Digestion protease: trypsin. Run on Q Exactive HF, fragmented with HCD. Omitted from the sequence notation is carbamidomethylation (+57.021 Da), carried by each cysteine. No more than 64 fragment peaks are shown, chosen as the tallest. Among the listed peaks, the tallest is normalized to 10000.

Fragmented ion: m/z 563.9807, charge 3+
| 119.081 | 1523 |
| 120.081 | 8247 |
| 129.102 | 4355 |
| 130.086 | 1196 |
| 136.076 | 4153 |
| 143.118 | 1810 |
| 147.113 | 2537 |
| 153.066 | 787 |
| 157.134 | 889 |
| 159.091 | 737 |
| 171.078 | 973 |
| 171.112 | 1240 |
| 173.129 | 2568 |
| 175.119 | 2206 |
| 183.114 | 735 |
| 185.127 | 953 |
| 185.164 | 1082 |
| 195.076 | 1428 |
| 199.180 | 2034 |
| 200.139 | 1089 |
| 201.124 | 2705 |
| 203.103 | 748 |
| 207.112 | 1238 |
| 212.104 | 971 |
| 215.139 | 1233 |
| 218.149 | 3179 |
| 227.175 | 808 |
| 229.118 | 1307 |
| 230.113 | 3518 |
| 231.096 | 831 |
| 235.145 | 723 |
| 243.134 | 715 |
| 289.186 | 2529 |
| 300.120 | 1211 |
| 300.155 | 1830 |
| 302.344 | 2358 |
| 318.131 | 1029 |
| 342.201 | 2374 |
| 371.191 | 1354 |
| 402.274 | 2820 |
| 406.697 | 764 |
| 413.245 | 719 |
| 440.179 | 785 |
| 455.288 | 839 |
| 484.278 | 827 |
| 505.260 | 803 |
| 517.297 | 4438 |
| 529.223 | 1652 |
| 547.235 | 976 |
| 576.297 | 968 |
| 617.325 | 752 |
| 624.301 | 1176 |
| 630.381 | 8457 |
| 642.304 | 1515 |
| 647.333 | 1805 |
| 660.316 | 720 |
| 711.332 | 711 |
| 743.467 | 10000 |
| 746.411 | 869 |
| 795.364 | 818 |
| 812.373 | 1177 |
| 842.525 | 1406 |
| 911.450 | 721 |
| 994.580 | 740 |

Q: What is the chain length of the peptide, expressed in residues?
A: Peptide length = 16 residues.

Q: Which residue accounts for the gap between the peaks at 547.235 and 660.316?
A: The spacing of 113.081 matches leucine or isoleucine (L/I), whose residue mass is 113.084.

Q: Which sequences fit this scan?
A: TQTESLSTVLIDLAAK
How sure: secure, 99%

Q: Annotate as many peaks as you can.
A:
y7 743.467
y6 630.381
y5 517.297
y1-H2O 129.102
b2 230.113
y2 218.149
y4 402.274
y2-NH3 201.124
y1 147.113
y3 289.186
internal LID 342.201
internal LI-CO 199.180
internal DLA 300.155
b5-H2O 529.223
b6-H2O 642.304
y8 842.525
internal DLAA 371.191
internal ID 229.118
internal TES-H2O 300.120
y1-NH3 130.086
y2-H2O 200.139
internal TES 318.131
b5 547.235
b2-H2O 212.104
internal LA 185.127
internal LA-CO 157.134
internal LIDL 455.288
internal TE 231.096
internal LI 227.175
internal TE-CO 203.103
b6 660.316

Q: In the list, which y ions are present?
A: y1, y2, y3, y4, y5, y6, y7 and y8.

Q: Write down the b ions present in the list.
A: b2, b5 and b6.

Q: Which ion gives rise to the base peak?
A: That's y7 at m/z 743.467, in other words the last 7 residues (LIDLAAK), charge 1+.

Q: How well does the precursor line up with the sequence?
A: Calculated m/z 563.9805 implies an error of +0.4 ppm.